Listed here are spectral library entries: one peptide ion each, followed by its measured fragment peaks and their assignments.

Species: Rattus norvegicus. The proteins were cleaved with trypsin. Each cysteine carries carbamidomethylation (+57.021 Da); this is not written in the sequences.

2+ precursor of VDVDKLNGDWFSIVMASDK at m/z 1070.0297
147.113 21 y1
215.103 49 b2
226.119 45
244.129 46 y2-H2O
262.140 24 y2
349.171 82 y3
390.772 58
420.209 66 y4
429.198 37 b4
551.251 84 y5
650.316 76 y6
652.367 51 b6-H2O
670.379 50 b6
850.434 46 y8
956.469 42 b9
1183.577 68 y10
1355.630 50 y12
1469.671 100 y13
1562.951 76
1563.198 50
1582.761 60 y14
ID confidence: 0.99

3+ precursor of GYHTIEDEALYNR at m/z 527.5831
110.072 22 imm H
120.081 18
129.102 6
130.050 5
136.076 23 imm Y
147.113 2
157.134 8
158.093 8 y1-NH3
175.119 24 y1
185.056 5
187.144 3
195.088 2
217.082 5 int ED-CO
227.066 7 int ED-H2O
239.114 6 int HT
245.077 11 int ED
249.159 5
255.109 5
272.135 15 y2-NH3
272.647 4
278.114 5 int YN
289.162 18 y2
340.140 12 b3-H2O
358.151 13 b3
397.917 8
415.173 5
435.198 12 y3-NH3
441.189 15 b4-H2O
446.271 8
452.225 100 y3
459.198 19 b4
544.288 5 a5
548.284 5 y4-NH3
554.272 12 b5-H2O
565.309 71 y4
572.284 4 b5
583.332 8
628.300 5
636.346 41 y5
654.368 8
683.316 5 b6-H2O
701.327 9 b6
754.441 5
765.387 5 y6
798.340 10 b7-H2O
816.352 17 b7
880.416 5 y7
927.383 6 b8-H2O
945.391 16 b8
998.422 6 b9-H2O
1016.431 7 b9
1591.678 10
ID confidence: 0.99